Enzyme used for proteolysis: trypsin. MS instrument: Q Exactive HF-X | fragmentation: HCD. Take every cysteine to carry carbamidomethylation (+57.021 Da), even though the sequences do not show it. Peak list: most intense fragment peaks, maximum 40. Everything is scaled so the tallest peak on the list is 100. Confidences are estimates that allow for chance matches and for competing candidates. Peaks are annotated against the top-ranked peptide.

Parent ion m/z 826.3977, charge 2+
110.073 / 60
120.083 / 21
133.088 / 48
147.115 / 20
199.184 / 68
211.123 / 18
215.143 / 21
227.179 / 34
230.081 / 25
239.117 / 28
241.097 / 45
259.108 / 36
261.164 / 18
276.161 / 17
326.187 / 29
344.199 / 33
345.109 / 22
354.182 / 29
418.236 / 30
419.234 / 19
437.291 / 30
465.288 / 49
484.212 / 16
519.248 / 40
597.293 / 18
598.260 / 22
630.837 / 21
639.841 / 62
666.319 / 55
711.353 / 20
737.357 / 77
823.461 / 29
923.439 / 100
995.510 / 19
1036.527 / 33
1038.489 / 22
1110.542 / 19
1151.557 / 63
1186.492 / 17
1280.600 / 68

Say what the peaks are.
- 147.115: y1
- 276.161: y2
- 519.248: y4
- 666.319: y5
- 737.357: y6
- 923.439: y7
- 1036.527: y8
- 1151.557: y9
- 1280.600: y10
- 259.108: b4
- 241.097: b4-18
- 354.182: b5-18
- 598.260: b7-18
- 120.083: Imm-F

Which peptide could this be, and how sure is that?
1. GGGSIEDLWAFNEEK (near certain, 99%)

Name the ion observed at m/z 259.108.
The ion at m/z 259.108 is b4, corresponding to the first 4 residues (GGGS), charge 1+.

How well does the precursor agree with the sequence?
The error is +17.1 ppm, given a calculated m/z of 826.3836.

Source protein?
Exodeoxyribonuclease 7 large subunit (xseA, A0A291KHF5, Brochothrix thermosphacta), residues 210 to 224.